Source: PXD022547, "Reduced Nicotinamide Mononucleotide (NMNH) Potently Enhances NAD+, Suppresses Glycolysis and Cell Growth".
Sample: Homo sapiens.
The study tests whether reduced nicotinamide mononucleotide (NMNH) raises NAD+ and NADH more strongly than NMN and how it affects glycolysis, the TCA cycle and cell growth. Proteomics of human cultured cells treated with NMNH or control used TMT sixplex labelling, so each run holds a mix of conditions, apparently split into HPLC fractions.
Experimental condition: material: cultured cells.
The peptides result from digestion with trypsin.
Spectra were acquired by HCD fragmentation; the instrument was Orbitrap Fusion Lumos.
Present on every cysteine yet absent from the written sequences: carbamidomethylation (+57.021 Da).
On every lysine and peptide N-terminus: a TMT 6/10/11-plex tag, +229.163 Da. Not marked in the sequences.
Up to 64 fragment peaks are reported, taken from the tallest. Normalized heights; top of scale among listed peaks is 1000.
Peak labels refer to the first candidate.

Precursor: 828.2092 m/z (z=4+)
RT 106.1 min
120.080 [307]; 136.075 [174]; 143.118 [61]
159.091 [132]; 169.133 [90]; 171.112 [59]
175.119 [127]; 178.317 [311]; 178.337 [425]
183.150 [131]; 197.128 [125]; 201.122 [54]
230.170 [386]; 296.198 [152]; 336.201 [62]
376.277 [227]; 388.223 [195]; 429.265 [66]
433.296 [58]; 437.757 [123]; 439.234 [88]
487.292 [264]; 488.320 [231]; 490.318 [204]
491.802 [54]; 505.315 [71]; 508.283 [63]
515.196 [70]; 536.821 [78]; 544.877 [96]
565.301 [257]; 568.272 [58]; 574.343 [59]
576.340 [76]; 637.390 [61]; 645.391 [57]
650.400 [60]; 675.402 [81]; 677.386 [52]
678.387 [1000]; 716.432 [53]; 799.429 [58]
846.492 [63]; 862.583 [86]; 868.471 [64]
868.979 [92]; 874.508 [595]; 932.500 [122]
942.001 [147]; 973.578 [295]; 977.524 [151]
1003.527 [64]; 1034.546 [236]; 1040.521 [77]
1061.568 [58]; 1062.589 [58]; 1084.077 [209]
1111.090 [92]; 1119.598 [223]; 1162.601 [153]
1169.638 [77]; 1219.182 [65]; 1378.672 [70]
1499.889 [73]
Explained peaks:
imm(F) 120.080
int GI-CO 143.118
int PV-CO 169.133
int GI 171.112
y1 175.119
int PV 197.128
int IS 201.122
tag ion 230.170
int PVV 296.198
y4 488.320
b2 508.283
b3 565.301
int KTD 574.343
b4 678.387
y6 716.432
y13²⁺ 868.471
y13²⁺ isotope 868.979
b6 874.508
y8 932.500
y14²⁺ 942.001
b7 973.578
y15²⁺ 977.524
y16²⁺ 1034.546
y17²⁺ 1084.077
y18-NH3²⁺ 1111.090
y18²⁺ 1119.598
y10 1162.601
y12 1378.672
Interpretation: MFGIPVVVAVNAFKTDTESELDLISR
Match confidence: 0.99
Chemical formula: C144[13C]8H247N33[15N]2O44S; Precursor error: -0.6 ppm; Bonds covered: 17 of 25; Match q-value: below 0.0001; Species: Homo sapiens; Observed mass: 3308.808 Da; Stretches of unproven order: M1-F2, P5-V6, T15-D16, T17-E18, S19-E20, L21-D22, L23-S25